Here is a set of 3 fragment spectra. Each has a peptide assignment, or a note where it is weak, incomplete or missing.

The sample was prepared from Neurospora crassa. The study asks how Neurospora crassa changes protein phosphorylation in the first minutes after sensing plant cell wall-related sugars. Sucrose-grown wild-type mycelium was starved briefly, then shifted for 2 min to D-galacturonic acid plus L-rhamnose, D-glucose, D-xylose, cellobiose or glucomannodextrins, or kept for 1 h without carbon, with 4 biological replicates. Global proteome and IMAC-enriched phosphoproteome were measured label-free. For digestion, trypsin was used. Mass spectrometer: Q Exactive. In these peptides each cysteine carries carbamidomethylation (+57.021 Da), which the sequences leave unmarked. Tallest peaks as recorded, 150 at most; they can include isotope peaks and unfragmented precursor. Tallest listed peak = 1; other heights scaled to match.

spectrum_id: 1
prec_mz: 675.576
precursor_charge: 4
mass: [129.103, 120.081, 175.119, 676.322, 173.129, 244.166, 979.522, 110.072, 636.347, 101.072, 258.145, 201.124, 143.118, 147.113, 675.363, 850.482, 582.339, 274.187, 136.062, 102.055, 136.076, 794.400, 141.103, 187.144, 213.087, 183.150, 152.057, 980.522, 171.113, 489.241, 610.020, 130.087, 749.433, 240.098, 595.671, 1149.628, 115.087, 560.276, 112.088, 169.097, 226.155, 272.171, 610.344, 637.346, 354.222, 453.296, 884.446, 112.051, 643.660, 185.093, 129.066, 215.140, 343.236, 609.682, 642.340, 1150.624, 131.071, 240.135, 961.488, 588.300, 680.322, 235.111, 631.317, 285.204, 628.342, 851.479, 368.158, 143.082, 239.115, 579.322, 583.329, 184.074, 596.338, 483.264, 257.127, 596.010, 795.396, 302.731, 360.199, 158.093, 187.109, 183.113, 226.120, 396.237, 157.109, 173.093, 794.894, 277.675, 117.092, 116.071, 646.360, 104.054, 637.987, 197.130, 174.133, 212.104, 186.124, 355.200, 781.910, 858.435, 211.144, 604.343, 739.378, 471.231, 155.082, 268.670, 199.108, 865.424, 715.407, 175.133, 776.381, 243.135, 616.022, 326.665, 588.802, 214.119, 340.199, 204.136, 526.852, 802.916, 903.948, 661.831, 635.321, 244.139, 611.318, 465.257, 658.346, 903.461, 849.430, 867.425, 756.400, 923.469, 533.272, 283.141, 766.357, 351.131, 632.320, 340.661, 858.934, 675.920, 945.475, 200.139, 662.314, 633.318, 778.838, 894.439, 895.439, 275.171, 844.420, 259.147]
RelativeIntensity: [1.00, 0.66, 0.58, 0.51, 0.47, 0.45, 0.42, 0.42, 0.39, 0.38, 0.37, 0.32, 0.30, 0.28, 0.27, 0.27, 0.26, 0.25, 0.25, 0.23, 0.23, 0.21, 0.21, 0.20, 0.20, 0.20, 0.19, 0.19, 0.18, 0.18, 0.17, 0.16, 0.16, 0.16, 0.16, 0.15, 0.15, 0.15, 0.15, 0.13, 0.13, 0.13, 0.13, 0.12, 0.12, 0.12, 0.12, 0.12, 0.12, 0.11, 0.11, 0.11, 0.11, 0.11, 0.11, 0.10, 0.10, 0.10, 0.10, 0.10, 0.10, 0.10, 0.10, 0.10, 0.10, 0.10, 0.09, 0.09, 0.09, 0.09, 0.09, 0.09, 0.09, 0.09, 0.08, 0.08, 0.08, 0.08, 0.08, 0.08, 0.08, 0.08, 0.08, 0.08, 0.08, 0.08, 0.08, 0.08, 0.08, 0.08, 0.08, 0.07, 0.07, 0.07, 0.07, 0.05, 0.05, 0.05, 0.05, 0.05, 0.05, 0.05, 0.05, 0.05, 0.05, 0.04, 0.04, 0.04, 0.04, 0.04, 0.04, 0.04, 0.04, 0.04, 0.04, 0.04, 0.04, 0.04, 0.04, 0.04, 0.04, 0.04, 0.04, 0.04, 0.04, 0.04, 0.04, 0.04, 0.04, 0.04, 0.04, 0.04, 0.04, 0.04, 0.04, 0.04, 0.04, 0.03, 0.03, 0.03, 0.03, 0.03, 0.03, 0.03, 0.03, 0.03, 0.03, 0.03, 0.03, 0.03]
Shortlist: {"RKS[Phospho]VEPDENERPPAQQQQQQPK isolated at M+2": 0.90}
Explained intensity: 22% | Bonds covered: 7 of 21
Explained peaks:
101.072  imm. Q
102.055  imm. E
112.088  imm. R-17
129.103  y1-18
130.087  y1-17
147.113  y1
226.155  y2-18
244.166  y2
285.204  b2
340.199  b6-98(2+)
340.661  b5(2+)
354.222  b3-98
355.200  y3-17
453.296  b4-98
582.339  b5-98
611.318  y5-17
628.342  y5
661.831  b11-98(2+)
739.378  y6-17
756.400  y6
781.910  y13(2+)
794.400  b14-98(2+)
858.435  b15-98(2+)
858.934  b15-98(2+) iso1
894.439  y15-18(2+)

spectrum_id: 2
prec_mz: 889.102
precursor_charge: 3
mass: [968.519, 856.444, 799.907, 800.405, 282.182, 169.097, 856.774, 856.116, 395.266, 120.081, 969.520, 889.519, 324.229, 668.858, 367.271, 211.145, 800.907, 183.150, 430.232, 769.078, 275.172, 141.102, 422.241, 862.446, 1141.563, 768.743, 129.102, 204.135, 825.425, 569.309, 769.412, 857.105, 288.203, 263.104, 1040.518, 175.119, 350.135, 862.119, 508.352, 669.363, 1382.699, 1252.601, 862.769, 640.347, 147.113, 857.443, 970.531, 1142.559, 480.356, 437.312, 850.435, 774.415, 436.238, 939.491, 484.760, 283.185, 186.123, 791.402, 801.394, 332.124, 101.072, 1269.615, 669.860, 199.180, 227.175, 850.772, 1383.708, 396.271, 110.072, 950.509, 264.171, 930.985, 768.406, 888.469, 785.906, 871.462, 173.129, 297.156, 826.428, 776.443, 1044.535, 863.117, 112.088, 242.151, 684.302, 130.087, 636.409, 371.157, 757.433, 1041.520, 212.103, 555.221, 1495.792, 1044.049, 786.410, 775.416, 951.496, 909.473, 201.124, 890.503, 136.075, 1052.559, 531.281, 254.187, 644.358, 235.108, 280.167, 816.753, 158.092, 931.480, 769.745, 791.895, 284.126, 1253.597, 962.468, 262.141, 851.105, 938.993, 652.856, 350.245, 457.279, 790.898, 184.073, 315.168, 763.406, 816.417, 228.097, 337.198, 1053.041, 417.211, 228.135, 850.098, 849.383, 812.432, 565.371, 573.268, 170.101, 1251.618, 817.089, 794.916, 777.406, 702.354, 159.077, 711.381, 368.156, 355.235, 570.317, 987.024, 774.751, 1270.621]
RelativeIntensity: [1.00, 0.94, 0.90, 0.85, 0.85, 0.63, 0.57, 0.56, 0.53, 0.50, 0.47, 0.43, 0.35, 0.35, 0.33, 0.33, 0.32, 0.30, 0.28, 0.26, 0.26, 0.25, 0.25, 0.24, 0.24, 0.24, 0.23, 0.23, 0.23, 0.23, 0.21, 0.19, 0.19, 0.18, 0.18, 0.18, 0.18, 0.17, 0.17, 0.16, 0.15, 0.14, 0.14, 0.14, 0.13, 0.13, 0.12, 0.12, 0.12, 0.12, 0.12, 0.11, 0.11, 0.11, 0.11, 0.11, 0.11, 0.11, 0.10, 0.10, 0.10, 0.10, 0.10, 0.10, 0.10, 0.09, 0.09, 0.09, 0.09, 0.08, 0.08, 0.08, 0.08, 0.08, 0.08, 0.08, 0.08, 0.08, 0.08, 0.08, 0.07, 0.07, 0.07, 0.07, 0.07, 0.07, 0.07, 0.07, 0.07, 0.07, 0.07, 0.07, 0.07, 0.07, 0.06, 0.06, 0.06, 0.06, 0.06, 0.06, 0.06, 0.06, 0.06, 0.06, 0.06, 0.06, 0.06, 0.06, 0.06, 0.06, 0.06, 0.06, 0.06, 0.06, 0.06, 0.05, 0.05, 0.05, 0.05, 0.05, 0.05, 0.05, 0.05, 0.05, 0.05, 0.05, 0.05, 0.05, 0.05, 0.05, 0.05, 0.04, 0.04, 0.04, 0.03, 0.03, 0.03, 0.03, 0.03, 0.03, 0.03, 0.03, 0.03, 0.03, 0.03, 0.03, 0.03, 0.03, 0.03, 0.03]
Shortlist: {"FDSLNLSNAGSRPRT[Phospho]PPPSSSALGR isolated at M+1": 0.90}
Explained intensity: 37% | Bonds covered: 8 of 24
Explained peaks:
112.088  imm. R-17
120.081  imm. F
158.092  y1-17
175.119  y1
235.108  a2
242.151  ALG internal
263.104  b2
297.156  SLN-18 internal
315.168  SLN internal
332.124  b3-18
350.135  b3
436.238  y9(2+)
484.760  y10(2+)
652.856  y13-98(2+)
774.415  y8
775.416  y8 iso1
799.907  b15-98(2+)
800.405  b15-98(2+) iso1
800.907  b15-98(2+) iso2
856.116  precursor-98(3+)
856.444  precursor-98(3+) iso1
856.774  precursor-98(3+) iso2
857.105  precursor-98(3+) iso3
871.462  y9
938.993  y19-98(2+)
939.491  y19-98(2+) iso1
950.509  y10-18
951.496  y10-17
962.468  b9
968.519  y10
969.520  y10 iso1
970.531  y10 iso2
1044.535  y20(2+)
1052.559  y21-98(2+)

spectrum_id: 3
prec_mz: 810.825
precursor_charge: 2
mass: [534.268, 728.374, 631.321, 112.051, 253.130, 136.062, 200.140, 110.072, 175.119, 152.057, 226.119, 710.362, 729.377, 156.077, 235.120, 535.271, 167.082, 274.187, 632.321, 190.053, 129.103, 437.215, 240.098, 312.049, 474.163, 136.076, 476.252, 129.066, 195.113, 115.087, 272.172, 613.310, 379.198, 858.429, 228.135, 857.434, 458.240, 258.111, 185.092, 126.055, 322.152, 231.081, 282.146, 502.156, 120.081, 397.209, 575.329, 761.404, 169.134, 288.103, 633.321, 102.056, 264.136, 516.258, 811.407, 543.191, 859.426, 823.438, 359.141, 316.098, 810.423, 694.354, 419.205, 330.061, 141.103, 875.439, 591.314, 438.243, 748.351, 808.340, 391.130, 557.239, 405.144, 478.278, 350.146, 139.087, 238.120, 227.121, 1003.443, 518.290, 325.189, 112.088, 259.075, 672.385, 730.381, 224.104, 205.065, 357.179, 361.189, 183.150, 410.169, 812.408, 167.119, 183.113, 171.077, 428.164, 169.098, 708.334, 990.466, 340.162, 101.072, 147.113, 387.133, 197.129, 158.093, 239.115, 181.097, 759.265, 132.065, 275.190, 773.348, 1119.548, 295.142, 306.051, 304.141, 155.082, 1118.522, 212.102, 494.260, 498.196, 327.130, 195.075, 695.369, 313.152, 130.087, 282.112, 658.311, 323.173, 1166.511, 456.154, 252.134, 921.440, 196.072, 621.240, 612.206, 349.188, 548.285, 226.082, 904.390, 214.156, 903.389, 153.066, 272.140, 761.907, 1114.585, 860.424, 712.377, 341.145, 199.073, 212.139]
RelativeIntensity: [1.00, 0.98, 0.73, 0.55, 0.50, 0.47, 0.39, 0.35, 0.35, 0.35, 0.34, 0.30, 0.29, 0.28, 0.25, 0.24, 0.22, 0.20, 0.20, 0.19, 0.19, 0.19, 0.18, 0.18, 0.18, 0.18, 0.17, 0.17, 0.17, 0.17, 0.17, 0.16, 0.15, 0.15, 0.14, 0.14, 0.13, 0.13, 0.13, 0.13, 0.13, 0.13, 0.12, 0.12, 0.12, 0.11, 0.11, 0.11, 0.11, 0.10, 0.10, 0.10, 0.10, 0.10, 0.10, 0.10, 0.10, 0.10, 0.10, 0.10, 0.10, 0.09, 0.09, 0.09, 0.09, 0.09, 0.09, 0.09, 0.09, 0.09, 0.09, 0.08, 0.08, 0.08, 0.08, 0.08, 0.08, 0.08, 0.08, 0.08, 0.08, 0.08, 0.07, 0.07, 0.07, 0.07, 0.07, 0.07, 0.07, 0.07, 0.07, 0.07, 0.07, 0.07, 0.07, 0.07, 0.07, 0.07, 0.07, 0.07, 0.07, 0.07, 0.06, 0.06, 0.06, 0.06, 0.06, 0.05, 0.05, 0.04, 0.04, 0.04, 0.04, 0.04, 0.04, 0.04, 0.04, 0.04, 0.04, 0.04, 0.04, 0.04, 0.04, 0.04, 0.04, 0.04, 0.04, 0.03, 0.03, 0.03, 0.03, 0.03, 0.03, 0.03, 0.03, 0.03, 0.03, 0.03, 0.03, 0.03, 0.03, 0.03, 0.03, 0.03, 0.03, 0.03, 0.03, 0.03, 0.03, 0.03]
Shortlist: {"SST[Phospho]M[Oxidation]GADFPPPPSPH": 0.45, "SS[Phospho]TM[Oxidation]GADFPPPPSPH": 0.30, "S[Phospho]STM[Oxidation]GADFPPPPSPH": 0.25}
Positional isomers that this scan does not fully resolve.
Explained peaks (top candidate):
110.072  imm. H
120.081  imm. F
156.077  y1
235.120  y2-18
253.130  y2
258.111  b3-98
264.136  PPS-18 internal
282.146  PPS internal
322.152  y3-18
340.162  y3
379.198  PPPS internal
391.130  M[Oxidation]GAD internal
405.144  b4-98
419.205  y4-18
437.215  y4
476.252  PPPPS internal
516.258  y5-18
534.268  y5
535.271  y5 iso1
613.310  y6-18
631.321  y6
632.321  y6 iso1
633.321  y6 iso2
710.362  y7-18
728.374  y7
729.377  y7 iso1
730.381  y7 iso2
857.434  y8-18
875.439  y8
990.466  y9
1118.522  y11